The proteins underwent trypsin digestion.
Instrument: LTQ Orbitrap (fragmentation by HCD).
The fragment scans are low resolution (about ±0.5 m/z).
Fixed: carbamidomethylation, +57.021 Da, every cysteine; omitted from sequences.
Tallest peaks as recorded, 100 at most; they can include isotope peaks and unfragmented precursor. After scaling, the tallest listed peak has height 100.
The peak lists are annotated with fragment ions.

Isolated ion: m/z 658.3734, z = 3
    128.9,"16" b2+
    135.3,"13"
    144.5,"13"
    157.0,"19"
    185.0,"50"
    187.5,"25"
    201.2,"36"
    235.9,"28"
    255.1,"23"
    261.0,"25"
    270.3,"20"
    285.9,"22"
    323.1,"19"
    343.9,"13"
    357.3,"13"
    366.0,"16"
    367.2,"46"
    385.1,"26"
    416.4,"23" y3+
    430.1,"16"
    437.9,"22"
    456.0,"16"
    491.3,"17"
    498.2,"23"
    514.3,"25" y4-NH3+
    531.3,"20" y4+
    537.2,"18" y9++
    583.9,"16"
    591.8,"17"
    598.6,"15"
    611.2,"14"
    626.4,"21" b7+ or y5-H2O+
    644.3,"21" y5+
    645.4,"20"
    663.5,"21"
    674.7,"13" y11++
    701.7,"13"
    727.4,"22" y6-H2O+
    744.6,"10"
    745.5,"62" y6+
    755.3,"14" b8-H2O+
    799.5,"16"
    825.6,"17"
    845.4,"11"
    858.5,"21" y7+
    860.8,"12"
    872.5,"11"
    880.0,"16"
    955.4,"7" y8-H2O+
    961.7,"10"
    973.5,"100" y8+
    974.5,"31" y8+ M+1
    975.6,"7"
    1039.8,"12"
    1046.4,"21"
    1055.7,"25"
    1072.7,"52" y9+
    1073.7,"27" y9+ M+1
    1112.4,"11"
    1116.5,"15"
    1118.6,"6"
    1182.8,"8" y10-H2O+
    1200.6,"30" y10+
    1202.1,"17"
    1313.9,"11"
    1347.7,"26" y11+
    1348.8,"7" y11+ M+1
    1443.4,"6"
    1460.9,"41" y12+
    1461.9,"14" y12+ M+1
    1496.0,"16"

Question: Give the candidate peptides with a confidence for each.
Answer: GAPSSLLFQVDLTLDRLK
Estimated probability: 99%